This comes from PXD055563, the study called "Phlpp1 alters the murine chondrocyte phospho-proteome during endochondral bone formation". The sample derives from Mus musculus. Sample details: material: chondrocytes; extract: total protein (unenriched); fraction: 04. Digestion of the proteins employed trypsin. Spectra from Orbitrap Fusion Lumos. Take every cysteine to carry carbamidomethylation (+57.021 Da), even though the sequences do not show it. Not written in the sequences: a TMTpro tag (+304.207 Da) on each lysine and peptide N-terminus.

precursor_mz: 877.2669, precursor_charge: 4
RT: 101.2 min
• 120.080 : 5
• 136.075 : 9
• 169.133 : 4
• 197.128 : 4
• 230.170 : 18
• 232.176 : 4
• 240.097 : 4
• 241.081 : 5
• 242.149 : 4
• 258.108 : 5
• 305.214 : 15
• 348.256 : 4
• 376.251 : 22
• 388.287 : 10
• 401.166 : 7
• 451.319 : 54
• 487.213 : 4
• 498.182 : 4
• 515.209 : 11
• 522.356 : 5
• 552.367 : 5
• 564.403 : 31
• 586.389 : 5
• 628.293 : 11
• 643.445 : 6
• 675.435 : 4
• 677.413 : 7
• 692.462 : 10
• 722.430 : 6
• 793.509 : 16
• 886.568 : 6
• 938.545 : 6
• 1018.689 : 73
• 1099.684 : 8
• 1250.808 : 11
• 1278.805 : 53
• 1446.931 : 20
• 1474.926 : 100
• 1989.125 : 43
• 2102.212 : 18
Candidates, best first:
#1 APLKPYPVPTSDNILIQEQTQLK, high, 99%
Mods: only the fixed ones
Elemental formula: C142[13C]21H268N32[15N]6O45
Calculated mass: 3505.0377 Da
Error: +0.2 ppm
Share of listed intensity explained: 86%
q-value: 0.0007
Source protein: Isoleucine--tRNA ligase, cytoplasmic (Iars1, Q8BU30)
Position in protein: 1039-1061
Organism: Mus musculus
Observed mass: 3505.038 Da
Order taken from the database: P2-L3, P5-Y6, P7-V8, P9-N13, L15-Q19
Labelled peaks:
• 120.080 : 5 = n/a
• 136.075 : 9 = imm(Y)
• 169.133 : 4 = int PV-CO
• 197.128 : 4 = int PV
• 230.170 : 18 = n/a
• 232.176 : 4 = n/a
• 240.097 : 4 = int QE-H2O
• 241.081 : 5 = n/a
• 242.149 : 4 = int IQ
• 258.108 : 5 = int QE
• 305.214 : 15 = whole tag
• 348.256 : 4 = a_1
• 376.251 : 22 = b_1
• 388.287 : 10 = n/a
• 401.166 : 7 = int PTSD
• 451.319 : 54 = y_1
• 487.213 : 4 = int QEQT
• 498.182 : 4 = n/a
• 515.209 : 11 = int PTSDN
• 522.356 : 5 = n/a
• 552.367 : 5 = n/a
• 564.403 : 31 = y_2
• 586.389 : 5 = b_3
• 628.293 : 11 = int PTSDNI
• 643.445 : 6 = int PLK
• 675.435 : 4 = y_3-NH3
• 677.413 : 7 = n/a
• 692.462 : 10 = y_3
• 722.430 : 6 = n/a
• 793.509 : 16 = y_4
• 886.568 : 6 = n/a
• 938.545 : 6 = n/a
• 1018.689 : 73 = b_4
• 1099.684 : 8 = n/a
• 1250.808 : 11 = a_6
• 1278.805 : 53 = b_6
• 1446.931 : 20 = a_8
• 1474.926 : 100 = b_8
• 1989.125 : 43 = b_13
• 2102.212 : 18 = b_14